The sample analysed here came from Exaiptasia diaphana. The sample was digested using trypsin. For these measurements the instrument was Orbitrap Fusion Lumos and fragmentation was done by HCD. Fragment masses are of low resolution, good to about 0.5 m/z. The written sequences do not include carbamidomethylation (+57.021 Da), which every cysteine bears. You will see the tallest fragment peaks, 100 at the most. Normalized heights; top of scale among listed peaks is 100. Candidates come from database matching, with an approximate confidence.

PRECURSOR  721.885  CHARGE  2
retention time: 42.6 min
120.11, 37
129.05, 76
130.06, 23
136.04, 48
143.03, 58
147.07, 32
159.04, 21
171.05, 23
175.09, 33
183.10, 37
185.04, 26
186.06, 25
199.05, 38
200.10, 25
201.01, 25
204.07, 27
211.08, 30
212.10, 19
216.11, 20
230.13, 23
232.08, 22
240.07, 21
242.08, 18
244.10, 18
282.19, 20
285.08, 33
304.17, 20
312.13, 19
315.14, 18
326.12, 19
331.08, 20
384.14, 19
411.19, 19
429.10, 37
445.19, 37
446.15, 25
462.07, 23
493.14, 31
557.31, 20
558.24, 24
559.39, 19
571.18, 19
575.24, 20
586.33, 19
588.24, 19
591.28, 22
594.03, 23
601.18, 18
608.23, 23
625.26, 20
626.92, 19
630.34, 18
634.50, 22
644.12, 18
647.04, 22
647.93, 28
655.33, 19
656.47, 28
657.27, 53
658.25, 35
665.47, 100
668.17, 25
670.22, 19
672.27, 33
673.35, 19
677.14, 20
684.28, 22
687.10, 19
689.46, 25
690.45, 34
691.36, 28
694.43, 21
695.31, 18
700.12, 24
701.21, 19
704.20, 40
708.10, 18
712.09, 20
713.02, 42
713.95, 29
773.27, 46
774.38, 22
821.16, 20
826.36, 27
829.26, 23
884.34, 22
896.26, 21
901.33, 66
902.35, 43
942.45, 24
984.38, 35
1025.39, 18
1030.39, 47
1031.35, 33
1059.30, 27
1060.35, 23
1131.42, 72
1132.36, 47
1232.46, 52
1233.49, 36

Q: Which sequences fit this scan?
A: LPTTEQTNLNVGR
Est. probability: 0.99

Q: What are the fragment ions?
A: {"y1": 175.09, "a2": 183.10, "b2": 211.08, "y2": 232.08, "b3": 312.13, "y3": 331.08, "y4": 445.19, "y5": 558.24, "y12²⁺": 665.47, "b6": 670.22, "y6": 672.27, "precursor-H2O²⁺": 713.02, "y7": 773.27, "y7 13C": 774.38, "y8-NH3": 884.34, "y8": 901.33, "y8 13C": 902.35, "y9": 1030.39, "y9 13C": 1031.35, "y10": 1131.42, "y10 13C": 1132.36, "y11": 1232.46, "y11 13C": 1233.49}

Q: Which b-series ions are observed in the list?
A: b2, b3 and b6.

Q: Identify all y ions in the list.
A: y1, y2, y3, y4, y5, y6, y7, y8, y9, y10, y11 and y12.